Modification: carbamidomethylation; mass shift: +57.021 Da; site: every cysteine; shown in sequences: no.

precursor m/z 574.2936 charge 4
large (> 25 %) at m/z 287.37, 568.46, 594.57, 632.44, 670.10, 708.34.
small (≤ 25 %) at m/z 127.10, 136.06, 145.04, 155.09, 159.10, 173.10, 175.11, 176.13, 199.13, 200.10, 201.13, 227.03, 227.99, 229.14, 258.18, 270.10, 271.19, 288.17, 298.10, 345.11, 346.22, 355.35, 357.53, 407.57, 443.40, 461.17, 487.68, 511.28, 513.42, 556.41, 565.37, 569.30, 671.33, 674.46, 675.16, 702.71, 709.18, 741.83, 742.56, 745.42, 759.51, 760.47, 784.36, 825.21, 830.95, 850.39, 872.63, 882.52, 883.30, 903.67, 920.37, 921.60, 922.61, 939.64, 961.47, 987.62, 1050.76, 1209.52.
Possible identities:
1. ATDLINRYPDNGYLDLRER: 0.99
Modifications: none | Molecular formula: C99H156N30O33 | Calculated monoisotopic mass: 2293.1451 Da | Mass error: +0.1 ppm | Taxon: Mycolicibacterium smegmatis
Matched peaks: 136.06 -> immonium Y; 145.04 -> a2; 155.09 -> b2-H2O; 173.10 -> b2; 175.11 -> y1; 201.13 -> b4++; 270.10 -> b3-H2O; 287.37 -> y4++; 511.28 -> y8++; 556.41 -> y4-NH3 or y13+++; 568.46 -> y9++; 594.57 -> y14+++; 632.44 -> y15+++; 670.10 -> y16+++; 674.46 -> y11++; 708.34 -> y17+++; 741.83 -> y18+++

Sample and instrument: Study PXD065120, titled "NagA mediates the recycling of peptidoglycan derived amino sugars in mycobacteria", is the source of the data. Derived from Mycolicibacterium smegmatis. Experimental condition: material: whole cells; medium: Middlebrook 7H9; time: mid-exponential phase (OD600 0.8); genotype: wild type. The proteins had been digested by trypsin. The spectra were recorded on Orbitrap Fusion. Fragment tolerance: 0.5 m/z.